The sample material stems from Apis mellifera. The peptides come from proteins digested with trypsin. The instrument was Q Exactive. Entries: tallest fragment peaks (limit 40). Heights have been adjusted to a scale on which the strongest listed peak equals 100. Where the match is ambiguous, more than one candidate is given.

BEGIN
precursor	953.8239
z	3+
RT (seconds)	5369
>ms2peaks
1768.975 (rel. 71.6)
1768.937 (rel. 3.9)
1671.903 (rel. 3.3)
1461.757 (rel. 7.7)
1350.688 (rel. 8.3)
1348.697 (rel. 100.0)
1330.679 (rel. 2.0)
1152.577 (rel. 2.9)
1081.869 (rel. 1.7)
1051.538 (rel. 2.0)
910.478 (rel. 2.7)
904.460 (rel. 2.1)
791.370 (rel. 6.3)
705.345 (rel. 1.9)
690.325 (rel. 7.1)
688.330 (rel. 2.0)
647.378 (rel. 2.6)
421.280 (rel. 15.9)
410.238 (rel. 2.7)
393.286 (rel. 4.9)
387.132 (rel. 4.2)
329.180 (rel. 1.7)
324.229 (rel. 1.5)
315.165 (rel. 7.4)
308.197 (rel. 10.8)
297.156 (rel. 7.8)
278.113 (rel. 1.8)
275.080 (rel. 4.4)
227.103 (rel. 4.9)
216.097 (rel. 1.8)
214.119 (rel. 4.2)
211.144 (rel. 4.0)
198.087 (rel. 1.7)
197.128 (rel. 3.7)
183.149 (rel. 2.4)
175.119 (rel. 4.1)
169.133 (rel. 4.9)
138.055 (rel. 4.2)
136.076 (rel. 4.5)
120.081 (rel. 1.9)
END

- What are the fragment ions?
  y1 +R	175.119
y6	690.325
y7 +T	791.370
y8 +L	904.460
y9 +F	1051.538
y10 +T	1152.577
y12 +PV	1348.697
y13 +I	1461.757
y15 +PI	1671.903
y16 +P	1768.975
b2 +VN	214.119
b3 +T	315.165
b6 +LYN	705.345
y12-H2O	1330.679
b3-H2O	297.156
b4-H2O	410.238
b6-NH3	688.330
internal PV-CO	169.133
internal PI-CO	183.149
internal PV	197.128
internal NT-H2O	198.087
internal PI	211.144
internal NT	216.097
internal PE	227.103
internal NC(+57.02)	275.080
internal YN	278.113
internal PPI	308.197
internal PII	324.229
internal NTL	329.180
internal C(+57.02)PE	387.132
internal PPII	421.280
internal PEPPII	647.378
imm(F)	120.081
imm(Y)	136.076

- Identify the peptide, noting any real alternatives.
  VNTLYNC(+57.02)PEPPIIPVTFLTHGSYAR
Estimated confidence: 99%

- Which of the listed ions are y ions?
  y1, y6, y7, y8, y9, y10, y12, y13, y15 and y16.

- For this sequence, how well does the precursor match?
  We calculate m/z 953.8215, so the error is +2.6 ppm.